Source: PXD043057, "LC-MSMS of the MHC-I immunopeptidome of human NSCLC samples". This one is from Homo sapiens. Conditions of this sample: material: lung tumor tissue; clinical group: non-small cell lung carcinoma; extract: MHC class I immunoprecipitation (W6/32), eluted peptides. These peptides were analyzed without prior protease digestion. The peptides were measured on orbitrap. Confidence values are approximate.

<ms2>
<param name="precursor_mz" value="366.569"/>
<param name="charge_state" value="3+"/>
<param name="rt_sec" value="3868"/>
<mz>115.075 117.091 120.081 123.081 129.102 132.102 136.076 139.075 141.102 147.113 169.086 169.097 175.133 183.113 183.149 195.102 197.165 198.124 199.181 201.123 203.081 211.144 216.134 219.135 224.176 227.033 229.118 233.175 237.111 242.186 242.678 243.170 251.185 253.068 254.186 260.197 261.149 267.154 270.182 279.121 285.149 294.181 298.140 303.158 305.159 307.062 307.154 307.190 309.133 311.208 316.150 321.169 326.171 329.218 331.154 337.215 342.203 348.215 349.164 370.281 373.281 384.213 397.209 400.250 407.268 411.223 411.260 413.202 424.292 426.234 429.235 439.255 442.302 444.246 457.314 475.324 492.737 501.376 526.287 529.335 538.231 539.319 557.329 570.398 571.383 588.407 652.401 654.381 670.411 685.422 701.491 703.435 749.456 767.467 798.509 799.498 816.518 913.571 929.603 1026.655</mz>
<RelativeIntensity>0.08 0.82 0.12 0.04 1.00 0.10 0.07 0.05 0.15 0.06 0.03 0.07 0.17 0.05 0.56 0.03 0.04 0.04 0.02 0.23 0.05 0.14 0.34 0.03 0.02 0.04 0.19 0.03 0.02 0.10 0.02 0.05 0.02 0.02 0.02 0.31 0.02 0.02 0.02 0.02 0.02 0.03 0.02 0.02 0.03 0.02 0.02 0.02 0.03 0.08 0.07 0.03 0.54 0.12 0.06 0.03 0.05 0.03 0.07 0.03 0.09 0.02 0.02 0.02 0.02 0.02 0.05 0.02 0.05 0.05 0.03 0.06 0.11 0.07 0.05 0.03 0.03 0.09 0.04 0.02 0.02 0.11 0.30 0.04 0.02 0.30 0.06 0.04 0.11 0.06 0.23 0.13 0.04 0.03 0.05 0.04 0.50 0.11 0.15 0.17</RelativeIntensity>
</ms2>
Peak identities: y1+ (132.102), y2+ (260.197), y3+ (373.281), y4+ (501.376), y5+ (588.407), y6+ (701.491), y7+ (816.518), y8+ (929.603), y9+ (1026.655), b2+ (169.097), b4+ (397.209), y2-H2O+ (242.186), y2-NH3+ (243.170), y4-NH3++ (242.678), y5-H2O+ (570.398), y5-NH3+ (571.383), y7-H2O+ (798.509), y7-NH3+ (799.498), y7-NH3++ (400.250), a2+ (141.102), a3+ (254.186), internal DLS-H2O (298.140), internal LSK-H2O (311.208), internal DLS (316.150), internal PLD (326.171), internal LSK (329.218), internal LDL (342.203), internal KIK (370.281), internal LDLS (429.235), internal PLDL (439.255), internal LSKI (442.302), internal DLSK (444.246), internal SKIK (457.314), internal PLDLS (526.287), internal PLDLSK (654.381)
Possible sequences:
1. APLDLSKIKL [0.99]
Elemental formula: C51H92N12O14
Bond coverage: 9 of 9
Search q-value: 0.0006
Taxon: Homo sapiens
Order not shown by the fragments: none